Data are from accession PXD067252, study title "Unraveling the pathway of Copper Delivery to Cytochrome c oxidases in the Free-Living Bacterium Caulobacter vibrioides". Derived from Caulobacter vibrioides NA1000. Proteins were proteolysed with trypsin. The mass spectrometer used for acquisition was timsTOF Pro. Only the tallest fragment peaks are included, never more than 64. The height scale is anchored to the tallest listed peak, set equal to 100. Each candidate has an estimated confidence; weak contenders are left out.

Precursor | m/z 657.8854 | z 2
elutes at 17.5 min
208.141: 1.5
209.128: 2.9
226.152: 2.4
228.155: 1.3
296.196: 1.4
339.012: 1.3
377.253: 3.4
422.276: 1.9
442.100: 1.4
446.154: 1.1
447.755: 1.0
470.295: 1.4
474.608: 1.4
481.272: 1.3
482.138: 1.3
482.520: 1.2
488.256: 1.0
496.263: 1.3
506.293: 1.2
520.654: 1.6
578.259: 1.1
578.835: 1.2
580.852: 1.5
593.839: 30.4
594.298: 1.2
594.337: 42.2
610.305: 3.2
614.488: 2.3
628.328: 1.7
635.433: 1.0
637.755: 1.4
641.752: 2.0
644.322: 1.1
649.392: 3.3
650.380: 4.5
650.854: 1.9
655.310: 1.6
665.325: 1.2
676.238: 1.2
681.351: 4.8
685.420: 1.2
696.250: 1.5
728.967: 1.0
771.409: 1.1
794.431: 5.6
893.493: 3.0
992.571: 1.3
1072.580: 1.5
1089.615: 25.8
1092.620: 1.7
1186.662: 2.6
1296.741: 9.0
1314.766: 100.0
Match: KPPVVIANHPSR (99%)
Modified residues: none
Elemental formula: C59H99N19O15
Calculated mass: 1313.7568 Da
Precursor mass error: -0.4 ppm
Backbone bonds with an ion: 8 of 11
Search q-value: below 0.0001
From protein: Phosphoesterase (CCNA_01190, A0A0H3C7I9)
Position in protein: 210-221
Protein's organism: Caulobacter vibrioides
Ion assignments: 208.141: b2-18, 209.128: b2-17, 226.152: b2, 296.196: internal PVV, 422.276: b4, 496.263: y4, 593.839: y11^2+, 594.337: y11^2+ M+1, 610.305: y5, 681.351: y6, 794.431: y7, 893.493: y8, 992.571: y9, 1072.580: y10-17, 1089.615: y10, 1186.662: y11, 1314.766: precursor